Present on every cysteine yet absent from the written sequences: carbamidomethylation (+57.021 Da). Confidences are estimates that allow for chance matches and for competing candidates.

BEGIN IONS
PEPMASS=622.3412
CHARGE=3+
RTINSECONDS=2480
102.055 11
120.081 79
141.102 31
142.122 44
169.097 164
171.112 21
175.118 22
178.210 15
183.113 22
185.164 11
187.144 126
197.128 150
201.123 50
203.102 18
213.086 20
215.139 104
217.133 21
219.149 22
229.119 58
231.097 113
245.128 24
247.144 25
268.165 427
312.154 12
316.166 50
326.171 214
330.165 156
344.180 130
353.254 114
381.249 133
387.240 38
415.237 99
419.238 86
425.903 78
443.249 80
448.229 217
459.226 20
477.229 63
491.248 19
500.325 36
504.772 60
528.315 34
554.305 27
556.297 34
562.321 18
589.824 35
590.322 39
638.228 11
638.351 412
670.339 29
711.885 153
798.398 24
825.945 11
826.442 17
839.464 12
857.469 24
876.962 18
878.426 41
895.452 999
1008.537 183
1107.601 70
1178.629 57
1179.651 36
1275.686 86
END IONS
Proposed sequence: ITEVFPAVIPQNHPFR
How sure: firm
Next best: -
Modifications: none
Molecular formula: C88H133N23O22
Calculated monoisotopic mass: 1863.9996 Da
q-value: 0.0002
Residues whose order the peaks leave open: I1-T2, P14-F15
Ions assigned: 175.118 [y1], 419.238 [y3], 556.297 [y4], 670.339 [y5], 798.398 [y6], 895.452 [y7], 448.229 [y7(2+)], 1008.537 [y8], 504.772 [y8(2+)], 1107.601 [y9], 554.305 [y9(2+)], 1178.629 [y10], 589.824 [y10(2+)], 1275.686 [y11], 638.351 [y11(2+)], 711.885 [y12(2+)], 825.945 [y14(2+)], 215.139 [b2], 344.180 [b3], 443.249 [b4], 590.322 [b5], 857.469 [b8], 878.426 [y7-NH3], 197.128 [b2-H2O], 326.171 [b3-H2O], 839.464 [b8-H2O], 187.144 [a2], 562.321 [a5], 141.102 [internal PA-CO], 169.097 [internal PA], 171.112 [internal AV], 201.123 [internal EV-CO], 203.102 [internal TE-CO], 213.086 [internal TE-H2O], 217.133 [internal FP-CO], 219.149 [internal VF-CO], 229.119 [internal EV], 231.097 [internal TE], 245.128 [internal FP], 247.144 [internal VF], 268.165 [internal PAV], 312.154 [internal TEV-H2O], 316.166 [internal FPA], 330.165 [internal TEV], 381.249 [internal PAVI], 415.237 [internal VFPA], 477.229 [internal TEVF], 102.055 [E immonium], 120.081 [F immonium], 826.442 [y14(2+) M+1], 1179.651 [y10 M+1]

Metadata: Sample details: run type: standard; material: synthetic tryptic peptide pool. Instrument: Orbitrap Fusion ETD; fragmentation: HCD. The peptides are synthetic standards.